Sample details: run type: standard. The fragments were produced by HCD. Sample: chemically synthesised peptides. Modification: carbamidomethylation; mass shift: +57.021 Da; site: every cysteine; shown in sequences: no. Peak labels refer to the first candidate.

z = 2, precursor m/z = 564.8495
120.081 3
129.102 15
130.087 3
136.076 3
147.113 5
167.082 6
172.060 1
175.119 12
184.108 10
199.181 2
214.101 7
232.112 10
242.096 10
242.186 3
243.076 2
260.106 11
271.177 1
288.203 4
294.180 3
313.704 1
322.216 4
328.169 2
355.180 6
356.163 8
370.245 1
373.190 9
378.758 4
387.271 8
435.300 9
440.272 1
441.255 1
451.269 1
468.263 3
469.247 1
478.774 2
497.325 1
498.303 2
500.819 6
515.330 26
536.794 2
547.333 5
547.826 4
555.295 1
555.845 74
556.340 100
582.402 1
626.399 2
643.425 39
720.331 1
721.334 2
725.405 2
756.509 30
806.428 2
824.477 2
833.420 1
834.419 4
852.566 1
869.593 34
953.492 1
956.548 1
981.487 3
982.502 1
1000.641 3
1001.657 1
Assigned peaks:
m/z 556.340: precursor-NH3++
m/z 555.845: precursor-H2O++
m/z 643.425: y5
m/z 869.593: y7
m/z 756.509: y6
m/z 515.330: y4
m/z 175.119: y1
m/z 260.106: b2
m/z 232.112: a2
m/z 242.096: b2-H2O
m/z 373.190: b3
m/z 435.300: y7++
m/z 356.163: b3-NH3
m/z 387.271: y3
m/z 355.180: b3-H2O
m/z 500.819: y8++
m/z 288.203: y2
m/z 322.216: y5++
m/z 378.758: y6++
m/z 1000.641: y8
m/z 468.263: b4-H2O
m/z 242.186: int LK
m/z 725.405: b6-NH3
m/z 498.303: y4-NH3
m/z 824.477: b7-NH3
m/z 243.076: b2-NH3
m/z 626.399: y5-NH3
m/z 469.247: b4-NH3
m/z 271.177: y2-NH3
m/z 313.704: y5-NH3++
m/z 852.566: y7-NH3
m/z 370.245: y3-NH3
ID: QMLLKQVIR
Chance of being right: 99%
Not ruled out: none in contention
Calculated mass: 1127.6849 Da | Precursor mass error: -0.4 ppm | Matched intensity: 81% | Bonds covered: 8 of 8 | Measured neutral mass: 1127.684 Da | Order not shown by the fragments: none